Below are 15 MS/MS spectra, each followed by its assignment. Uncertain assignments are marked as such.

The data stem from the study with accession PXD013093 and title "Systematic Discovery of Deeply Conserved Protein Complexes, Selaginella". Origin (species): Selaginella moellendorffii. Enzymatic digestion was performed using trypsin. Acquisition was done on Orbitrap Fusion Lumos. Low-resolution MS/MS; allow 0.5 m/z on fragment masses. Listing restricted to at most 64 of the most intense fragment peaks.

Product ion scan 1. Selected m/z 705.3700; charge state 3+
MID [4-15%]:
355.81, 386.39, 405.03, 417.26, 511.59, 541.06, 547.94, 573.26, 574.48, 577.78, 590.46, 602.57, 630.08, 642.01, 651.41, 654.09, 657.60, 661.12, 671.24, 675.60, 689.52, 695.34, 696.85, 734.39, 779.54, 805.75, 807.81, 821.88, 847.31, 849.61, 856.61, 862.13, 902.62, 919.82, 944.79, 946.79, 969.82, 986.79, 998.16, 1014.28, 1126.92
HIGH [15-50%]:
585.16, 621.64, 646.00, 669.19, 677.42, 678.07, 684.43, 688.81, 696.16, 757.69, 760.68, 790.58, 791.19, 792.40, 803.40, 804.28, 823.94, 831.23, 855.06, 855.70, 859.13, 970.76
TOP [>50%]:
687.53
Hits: none found

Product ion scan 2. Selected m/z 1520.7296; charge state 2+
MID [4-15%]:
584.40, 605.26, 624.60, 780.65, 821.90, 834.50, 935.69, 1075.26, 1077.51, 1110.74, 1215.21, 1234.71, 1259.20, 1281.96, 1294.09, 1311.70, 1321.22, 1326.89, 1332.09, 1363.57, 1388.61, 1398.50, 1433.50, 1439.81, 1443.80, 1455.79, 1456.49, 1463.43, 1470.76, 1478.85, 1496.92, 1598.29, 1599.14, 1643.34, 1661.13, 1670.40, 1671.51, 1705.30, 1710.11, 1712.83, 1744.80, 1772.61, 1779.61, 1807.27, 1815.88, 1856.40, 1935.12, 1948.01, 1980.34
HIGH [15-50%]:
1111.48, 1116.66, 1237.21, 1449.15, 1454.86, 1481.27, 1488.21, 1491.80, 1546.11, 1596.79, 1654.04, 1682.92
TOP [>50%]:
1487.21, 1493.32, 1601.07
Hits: unidentified

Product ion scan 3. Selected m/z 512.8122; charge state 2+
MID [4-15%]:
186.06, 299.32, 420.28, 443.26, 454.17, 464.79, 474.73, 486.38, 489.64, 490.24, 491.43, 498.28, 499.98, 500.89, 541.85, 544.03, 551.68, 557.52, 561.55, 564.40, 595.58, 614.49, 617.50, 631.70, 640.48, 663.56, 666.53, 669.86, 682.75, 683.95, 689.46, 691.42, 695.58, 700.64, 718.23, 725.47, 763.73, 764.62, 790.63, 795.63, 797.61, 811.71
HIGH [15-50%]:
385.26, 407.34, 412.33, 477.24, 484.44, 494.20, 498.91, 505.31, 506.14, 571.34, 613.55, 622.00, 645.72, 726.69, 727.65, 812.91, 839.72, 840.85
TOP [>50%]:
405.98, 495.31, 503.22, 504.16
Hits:
1. GQIIDLPIR	0.85
2. another sequence or form	0.15
Share of listed intensity explained: 27% | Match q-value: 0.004 | Order not shown by the fragments: G1-Q2, D5-L6, P7-R9
Ion assignments: 186.06 (b2); 299.32 (b3); 385.26 (y3); 412.33 (b4); 504.16 (parent-H2O^2); 595.58 (y5-H2O); 613.55 (y5); 614.49 (y5 M+1); 640.48 (b6); 726.69 (y6); 727.65 (y6 M+1); 839.72 (y7); 840.85 (y7 M+1)

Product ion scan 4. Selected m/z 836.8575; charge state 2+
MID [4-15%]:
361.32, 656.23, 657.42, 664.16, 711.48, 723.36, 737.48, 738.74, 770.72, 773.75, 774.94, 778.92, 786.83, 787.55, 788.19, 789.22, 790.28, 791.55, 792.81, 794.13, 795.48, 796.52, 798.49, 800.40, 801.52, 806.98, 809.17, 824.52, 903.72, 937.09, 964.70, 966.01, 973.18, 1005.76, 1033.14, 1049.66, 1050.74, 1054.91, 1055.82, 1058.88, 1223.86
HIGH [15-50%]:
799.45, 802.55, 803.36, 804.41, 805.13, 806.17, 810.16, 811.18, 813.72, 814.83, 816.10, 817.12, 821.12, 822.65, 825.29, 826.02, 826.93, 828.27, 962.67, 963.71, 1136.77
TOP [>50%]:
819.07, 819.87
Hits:
1. SSTSSSSSPSNSSEWR	0.80
2. another sequence or form	0.20
Ion assignments: 361.32 (y2); 664.16 (y5); 711.48 (b8); 790.28 (b9-H2O); 828.27 (parent-H2O^2); 962.67 (y8); 1049.66 (y9)

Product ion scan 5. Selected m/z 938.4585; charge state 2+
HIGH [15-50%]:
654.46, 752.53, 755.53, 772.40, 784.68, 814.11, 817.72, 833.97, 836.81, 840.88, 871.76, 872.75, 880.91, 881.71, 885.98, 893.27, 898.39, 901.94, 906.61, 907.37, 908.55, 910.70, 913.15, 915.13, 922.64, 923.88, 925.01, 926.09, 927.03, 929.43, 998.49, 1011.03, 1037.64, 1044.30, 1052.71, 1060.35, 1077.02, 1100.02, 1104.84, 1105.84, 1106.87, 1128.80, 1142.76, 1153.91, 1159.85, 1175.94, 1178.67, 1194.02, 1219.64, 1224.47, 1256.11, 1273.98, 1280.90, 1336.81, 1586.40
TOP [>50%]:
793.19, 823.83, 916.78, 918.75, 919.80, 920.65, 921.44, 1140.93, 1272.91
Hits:
1. GSM(ox)PNTPAPAIAIDYWR	0.60
2. another sequence or form	0.40
Ion assignments: 752.53 (y5); 755.53 (b8-NH3); 772.40 (b8); 793.19 (y14^2); 823.83 (y6); 929.43 (parent-H2O^2); 1104.84 (y9); 1105.84 (y9 M+1); 1175.94 (y10); 1272.91 (y11); 1273.98 (y11 M+1)

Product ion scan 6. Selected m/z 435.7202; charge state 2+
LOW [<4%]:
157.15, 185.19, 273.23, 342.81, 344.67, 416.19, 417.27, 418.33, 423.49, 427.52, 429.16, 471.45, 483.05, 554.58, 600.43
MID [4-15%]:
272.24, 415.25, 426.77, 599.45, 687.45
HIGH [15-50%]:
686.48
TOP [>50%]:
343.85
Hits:
1. ALPSDDPR	0.40
2. another sequence or form	0.60
Ion assignments: 185.19 (b2); 272.24 (y2); 343.85 (y6^2); 426.77 (parent-H2O^2); 599.45 (b6); 600.43 (b6 M+1); 686.48 (y6); 687.45 (y6 M+1)

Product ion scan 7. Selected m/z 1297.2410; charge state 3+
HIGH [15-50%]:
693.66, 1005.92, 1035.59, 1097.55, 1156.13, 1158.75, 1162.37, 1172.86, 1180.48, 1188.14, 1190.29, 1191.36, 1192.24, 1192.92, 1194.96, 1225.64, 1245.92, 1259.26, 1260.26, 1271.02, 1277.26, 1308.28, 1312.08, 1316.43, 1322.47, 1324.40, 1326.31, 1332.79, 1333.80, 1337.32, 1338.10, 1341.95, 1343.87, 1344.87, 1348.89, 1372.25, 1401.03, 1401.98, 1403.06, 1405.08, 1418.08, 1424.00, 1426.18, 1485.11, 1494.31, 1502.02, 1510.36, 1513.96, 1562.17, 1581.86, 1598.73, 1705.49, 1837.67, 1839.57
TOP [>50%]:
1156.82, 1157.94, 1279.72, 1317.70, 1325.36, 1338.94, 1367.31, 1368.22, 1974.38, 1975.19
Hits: no peptide assigned

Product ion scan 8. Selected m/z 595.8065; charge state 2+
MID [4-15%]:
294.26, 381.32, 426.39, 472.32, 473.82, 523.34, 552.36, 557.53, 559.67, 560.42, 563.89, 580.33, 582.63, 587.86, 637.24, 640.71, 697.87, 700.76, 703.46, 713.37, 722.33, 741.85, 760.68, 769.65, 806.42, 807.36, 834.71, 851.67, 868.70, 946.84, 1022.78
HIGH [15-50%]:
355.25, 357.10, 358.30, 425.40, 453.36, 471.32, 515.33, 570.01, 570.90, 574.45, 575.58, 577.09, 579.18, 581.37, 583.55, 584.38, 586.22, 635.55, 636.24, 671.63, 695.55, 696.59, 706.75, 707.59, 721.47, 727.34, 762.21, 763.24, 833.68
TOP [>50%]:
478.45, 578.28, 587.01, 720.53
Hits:
1. EDLLQNPSFK	0.85
2. another sequence or form	0.15
Share of listed intensity explained: 38% | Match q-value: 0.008 | Order not shown by the fragments: E1-D2, Q5-N6, F9-K10
Ion assignments: 294.26 (y2); 381.32 (y3); 453.36 (b4-H2O); 471.32 (b4); 478.45 (y4); 574.45 (y5-H2O); 581.37 (b5-H2O); 587.01 (parent-H2O^2); 695.55 (b6-H2O); 696.59 (b6-H2O M+1); 713.37 (b6); 720.53 (y6); 721.47 (y6 M+1); 833.68 (y7); 834.71 (y7 M+1); 946.84 (y8)

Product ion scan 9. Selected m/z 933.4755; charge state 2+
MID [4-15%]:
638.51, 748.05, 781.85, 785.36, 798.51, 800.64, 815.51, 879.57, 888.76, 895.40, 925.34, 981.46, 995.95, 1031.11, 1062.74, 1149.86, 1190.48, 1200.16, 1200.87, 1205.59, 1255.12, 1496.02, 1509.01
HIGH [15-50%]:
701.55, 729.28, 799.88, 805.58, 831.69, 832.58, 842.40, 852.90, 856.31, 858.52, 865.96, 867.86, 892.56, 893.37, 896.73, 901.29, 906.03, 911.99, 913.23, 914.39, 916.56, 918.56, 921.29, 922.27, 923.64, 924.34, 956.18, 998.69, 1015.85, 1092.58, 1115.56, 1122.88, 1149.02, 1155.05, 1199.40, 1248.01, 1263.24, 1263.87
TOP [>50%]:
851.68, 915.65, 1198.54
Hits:
1. NENGGFVSPIPPLGDPQK	0.25
2. another sequence or form	0.75
Ion assignments: 701.55 (b7-NH3); 805.58 (b8); 851.68 (y8); 1015.85 (b10); 1149.02 (y11); 1149.86 (y11 M+1); 1248.01 (y12); 1509.01 (y15)

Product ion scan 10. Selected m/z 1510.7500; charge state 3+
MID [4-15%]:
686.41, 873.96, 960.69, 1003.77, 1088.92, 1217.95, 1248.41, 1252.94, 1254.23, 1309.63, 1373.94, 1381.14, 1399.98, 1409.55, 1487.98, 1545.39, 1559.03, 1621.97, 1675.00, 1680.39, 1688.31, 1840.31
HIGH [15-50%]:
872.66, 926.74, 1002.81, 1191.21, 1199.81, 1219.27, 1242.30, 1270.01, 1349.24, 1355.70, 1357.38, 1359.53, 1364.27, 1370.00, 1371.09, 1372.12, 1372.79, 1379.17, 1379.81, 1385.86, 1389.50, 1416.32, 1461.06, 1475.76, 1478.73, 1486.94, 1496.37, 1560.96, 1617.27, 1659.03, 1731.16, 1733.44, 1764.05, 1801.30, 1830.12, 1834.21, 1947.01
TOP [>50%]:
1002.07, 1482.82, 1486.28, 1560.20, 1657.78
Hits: no peptide assigned

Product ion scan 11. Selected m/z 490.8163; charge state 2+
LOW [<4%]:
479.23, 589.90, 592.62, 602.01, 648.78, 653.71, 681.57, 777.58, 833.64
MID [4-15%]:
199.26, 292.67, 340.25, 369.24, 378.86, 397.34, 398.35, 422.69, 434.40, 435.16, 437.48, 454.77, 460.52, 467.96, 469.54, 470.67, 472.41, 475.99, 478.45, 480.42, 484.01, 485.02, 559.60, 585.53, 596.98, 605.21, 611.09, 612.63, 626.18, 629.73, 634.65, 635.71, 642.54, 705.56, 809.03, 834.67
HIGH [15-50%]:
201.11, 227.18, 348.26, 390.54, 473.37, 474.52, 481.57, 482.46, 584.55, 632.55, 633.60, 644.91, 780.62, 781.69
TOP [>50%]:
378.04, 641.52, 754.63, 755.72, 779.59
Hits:
1. LLLGPVNVR	0.45
2. another sequence or form	0.55
Ion assignments: 199.26 (a2); 227.18 (b2); 292.67 (y5^2); 340.25 (b3); 378.04 (y7^2); 397.34 (b4); 434.40 (y8^2); 481.57 (parent-H2O^2); 584.55 (y5); 585.53 (y5 M+1); 641.52 (y6); 642.54 (y6 M+1); 754.63 (y7); 755.72 (y7 M+1)

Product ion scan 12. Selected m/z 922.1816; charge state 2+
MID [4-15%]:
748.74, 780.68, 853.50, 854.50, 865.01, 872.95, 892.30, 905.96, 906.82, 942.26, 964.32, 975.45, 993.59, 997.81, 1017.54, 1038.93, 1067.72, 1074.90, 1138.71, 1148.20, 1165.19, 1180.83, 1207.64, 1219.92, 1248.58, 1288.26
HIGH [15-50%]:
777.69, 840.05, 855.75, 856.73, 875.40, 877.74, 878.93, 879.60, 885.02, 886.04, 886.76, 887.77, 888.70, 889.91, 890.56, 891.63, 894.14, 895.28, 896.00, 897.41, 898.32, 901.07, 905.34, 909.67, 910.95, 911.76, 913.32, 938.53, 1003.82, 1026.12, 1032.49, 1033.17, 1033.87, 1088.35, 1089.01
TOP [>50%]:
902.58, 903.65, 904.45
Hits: unknown

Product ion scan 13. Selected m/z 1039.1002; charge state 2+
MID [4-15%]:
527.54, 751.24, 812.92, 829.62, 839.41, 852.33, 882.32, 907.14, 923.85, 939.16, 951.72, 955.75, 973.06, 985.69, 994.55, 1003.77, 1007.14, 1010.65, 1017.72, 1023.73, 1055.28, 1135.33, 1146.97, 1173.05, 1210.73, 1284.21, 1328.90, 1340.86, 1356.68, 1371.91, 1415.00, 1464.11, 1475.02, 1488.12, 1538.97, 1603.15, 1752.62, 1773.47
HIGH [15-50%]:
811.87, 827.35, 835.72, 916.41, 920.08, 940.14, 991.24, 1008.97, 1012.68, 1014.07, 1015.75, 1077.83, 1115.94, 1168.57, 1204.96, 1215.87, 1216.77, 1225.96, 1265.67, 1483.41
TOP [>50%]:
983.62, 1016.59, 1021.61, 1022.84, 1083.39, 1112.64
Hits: no reliable match

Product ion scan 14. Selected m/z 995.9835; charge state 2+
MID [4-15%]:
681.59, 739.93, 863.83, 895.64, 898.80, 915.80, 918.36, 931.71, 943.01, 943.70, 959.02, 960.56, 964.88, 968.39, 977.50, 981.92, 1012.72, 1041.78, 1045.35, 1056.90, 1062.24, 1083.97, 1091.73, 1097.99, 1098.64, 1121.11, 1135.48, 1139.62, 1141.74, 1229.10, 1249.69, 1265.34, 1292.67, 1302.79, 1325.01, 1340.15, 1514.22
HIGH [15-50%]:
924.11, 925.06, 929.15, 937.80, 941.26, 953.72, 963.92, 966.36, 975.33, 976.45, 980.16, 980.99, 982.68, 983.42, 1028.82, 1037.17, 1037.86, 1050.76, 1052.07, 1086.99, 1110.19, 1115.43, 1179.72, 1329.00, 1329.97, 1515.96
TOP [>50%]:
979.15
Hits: no reliable match

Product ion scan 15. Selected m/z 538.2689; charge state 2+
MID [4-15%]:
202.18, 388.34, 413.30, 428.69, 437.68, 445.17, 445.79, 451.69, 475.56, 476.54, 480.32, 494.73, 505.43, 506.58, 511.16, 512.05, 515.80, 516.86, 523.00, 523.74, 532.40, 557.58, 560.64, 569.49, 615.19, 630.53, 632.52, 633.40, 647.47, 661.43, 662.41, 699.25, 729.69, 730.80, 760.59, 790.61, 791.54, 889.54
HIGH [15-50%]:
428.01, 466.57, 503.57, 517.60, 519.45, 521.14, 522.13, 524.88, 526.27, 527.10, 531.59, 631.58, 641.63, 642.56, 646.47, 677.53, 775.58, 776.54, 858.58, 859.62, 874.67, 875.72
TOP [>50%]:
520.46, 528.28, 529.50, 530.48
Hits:
1. SNVEEEAVAK	0.75
2. another sequence or form	0.25
Ion assignments: 202.18 (b2); 388.34 (y4 or y7^2); 413.30 (b4-NH3); 517.60 (y5); 529.50 (parent-H2O^2); 646.47 (y6); 647.47 (y6 M+1); 775.58 (y7); 776.54 (y7 M+1); 858.58 (b8); 874.67 (y8); 875.72 (y8 M+1)